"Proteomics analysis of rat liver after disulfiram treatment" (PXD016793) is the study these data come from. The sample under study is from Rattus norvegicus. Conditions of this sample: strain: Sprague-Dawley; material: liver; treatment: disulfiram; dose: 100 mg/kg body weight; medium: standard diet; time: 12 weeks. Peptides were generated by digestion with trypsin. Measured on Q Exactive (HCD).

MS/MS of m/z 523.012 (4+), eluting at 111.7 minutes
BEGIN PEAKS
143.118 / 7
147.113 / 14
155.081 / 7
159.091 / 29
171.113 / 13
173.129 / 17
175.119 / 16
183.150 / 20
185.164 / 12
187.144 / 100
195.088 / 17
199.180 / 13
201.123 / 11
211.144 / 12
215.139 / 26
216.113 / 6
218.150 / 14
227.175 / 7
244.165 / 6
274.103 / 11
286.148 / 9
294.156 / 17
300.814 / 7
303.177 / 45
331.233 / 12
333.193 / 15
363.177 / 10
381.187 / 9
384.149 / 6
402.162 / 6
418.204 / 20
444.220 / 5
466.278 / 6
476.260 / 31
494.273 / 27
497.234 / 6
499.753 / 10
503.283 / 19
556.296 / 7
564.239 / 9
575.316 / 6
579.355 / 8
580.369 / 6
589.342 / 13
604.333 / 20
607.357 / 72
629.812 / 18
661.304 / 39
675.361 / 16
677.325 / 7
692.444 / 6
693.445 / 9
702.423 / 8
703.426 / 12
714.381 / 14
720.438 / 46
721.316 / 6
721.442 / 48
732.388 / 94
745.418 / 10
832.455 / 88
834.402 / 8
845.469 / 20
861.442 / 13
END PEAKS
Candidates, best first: {"YREDLLAHLM[Oxidation]VAGWDQR": "secure, 99%"}
Molecular formula: C92H141N27O27S; Share of listed intensity explained: 18%; Cleavages seen: 10 of 16; Protein match: Proteasome subunit beta type-9 (Psmb9, A0A8I6AMP2); Residues: 125-141; Organism: Rattus norvegicus; Observed mass: 2088.019 Da; Stretches of unproven order: Y1-D4, L6-A7, V11-A12, G13-W14
What each peak is:
- 159.091: immonium W
- 175.119: y1
- 286.148: y2-NH3
- 303.177: y2
- 418.204: y3
- 499.753: b8++
- 556.296: b9++
- 564.239: b4
- 629.812: b10++
- 661.304: y5
- 677.325: b5
- 861.442: b7
Likely also present: GHVSIILLGATGDLAK [z=3] - y1 147.113, b2 195.088, y2 218.150, b3 294.156, y3 331.233, b4 381.187, b5 494.273, y5 503.283, y6 604.333, b6 607.357, y7 675.361, b7 720.438, y8 732.388, y9 845.469